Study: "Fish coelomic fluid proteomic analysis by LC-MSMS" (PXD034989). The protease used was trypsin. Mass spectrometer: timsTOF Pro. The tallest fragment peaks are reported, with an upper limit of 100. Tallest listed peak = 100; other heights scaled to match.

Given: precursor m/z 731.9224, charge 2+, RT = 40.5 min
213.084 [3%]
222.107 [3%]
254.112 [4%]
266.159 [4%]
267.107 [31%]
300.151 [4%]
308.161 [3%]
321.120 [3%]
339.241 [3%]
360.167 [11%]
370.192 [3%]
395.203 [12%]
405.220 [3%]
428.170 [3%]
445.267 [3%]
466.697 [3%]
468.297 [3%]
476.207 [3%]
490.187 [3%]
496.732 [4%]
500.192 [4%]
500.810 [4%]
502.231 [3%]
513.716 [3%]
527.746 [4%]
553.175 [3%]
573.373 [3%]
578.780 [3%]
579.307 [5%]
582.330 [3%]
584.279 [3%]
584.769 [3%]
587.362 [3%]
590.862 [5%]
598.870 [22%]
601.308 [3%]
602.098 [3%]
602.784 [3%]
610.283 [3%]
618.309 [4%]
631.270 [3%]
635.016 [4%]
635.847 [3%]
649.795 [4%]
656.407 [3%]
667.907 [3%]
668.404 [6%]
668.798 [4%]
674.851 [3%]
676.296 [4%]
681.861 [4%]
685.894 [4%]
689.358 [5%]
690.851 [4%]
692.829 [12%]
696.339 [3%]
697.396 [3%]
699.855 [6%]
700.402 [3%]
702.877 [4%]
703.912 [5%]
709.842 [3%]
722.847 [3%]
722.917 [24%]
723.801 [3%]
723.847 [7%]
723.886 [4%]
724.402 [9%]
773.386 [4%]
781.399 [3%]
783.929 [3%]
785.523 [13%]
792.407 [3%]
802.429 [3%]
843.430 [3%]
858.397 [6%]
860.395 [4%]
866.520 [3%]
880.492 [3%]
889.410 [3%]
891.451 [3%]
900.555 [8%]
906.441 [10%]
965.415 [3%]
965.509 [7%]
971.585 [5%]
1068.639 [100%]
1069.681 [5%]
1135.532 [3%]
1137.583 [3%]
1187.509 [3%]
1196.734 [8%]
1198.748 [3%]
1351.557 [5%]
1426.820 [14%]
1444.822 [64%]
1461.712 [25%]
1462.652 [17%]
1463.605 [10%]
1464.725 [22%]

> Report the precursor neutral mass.
1461.830 Da, found by subtracting 1.00728 from the m/z and multiplying the difference by 2.

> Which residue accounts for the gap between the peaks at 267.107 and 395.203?
The distance between the peaks is 128.096, which fits the residue mass of lysine (K), 128.095.

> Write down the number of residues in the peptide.
Residues: 13.

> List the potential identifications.
- EHKPADLVTVVVR: 0.99

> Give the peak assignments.
b(2) at 267.107, b(3) at 395.203, y(5) at 573.373, y(11)²⁺ at 598.870, parent-H2O²⁺ at 722.917, b(7)-H2O at 773.386, y(7) at 785.523, y(8) at 900.555, y(9) at 971.585, y(10) at 1068.639, y(11) at 1196.734

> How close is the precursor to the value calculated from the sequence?
Calc. m/z 731.9225, error -0.1 ppm.